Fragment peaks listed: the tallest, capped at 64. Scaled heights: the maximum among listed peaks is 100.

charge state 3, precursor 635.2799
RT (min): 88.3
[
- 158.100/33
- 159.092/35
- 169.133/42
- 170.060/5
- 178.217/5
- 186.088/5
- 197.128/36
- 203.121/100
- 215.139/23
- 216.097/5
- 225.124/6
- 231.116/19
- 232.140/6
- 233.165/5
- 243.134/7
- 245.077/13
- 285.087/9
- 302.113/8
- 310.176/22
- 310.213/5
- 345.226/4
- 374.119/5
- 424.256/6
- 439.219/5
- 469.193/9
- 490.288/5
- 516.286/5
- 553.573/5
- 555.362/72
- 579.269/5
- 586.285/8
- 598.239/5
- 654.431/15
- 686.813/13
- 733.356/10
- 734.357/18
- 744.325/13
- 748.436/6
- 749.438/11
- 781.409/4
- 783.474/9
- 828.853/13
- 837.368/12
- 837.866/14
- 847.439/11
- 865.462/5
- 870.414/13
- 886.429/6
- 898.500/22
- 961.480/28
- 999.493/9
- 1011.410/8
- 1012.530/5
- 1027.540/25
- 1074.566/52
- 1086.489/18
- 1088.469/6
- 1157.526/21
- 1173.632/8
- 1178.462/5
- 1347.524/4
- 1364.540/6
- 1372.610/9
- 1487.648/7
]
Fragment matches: y2 +YK = 310.176, y3 +E = 439.219, y4 +F = 586.285, y5 +F = 733.356, y6 +H = 870.414, y8 +SE = 1086.489, y9 +A = 1157.526, y9++ = 579.269, y11 +SQ = 1372.610, y11++ = 686.813, y12 +D = 1487.648, y12++ = 744.325, y13++ +W = 837.368, b2 +MV = 231.116, y13-NH3++ = 828.853, a2 = 203.121, immonium W = 159.092, y13++ iso1 = 837.866
Suggested sequence: MVWDSQASEHFFEYK
Chance of being right: 0.99
Runners-up: none
Mods: none
Molecular formula: C88H118N20O26S
Monoisotopic mass: 1902.8247 Da
Error: -3.6 ppm
Bond coverage: 10 of 14
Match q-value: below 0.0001
Protein match: Chitinase domain-containing protein 1 (CHID1, Q9BWS9)
Residues: 332-346
Measured neutral mass: 1902.818 Da
Looks chimeric with: PVINIEDLTEK, charge 2, m/z 635.85; its peaks: b2 = 197.128, b3 = 310.213, b4 = 424.256, y4 = 490.288, y6 = 734.357, b7 = 781.409, y7 = 847.439, y8 = 961.480, y9 = 1074.566, y10 = 1173.632

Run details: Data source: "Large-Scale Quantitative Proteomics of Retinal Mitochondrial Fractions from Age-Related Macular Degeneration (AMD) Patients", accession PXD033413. This sample is of Homo sapiens origin. The sample: material: retinal pigment epithelium, organelle-enriched fraction; clinical group: early AMD (Minnesota Grading System stage 2). The digestion used trypsin. Note that the instrument was Orbitrap Fusion Lumos.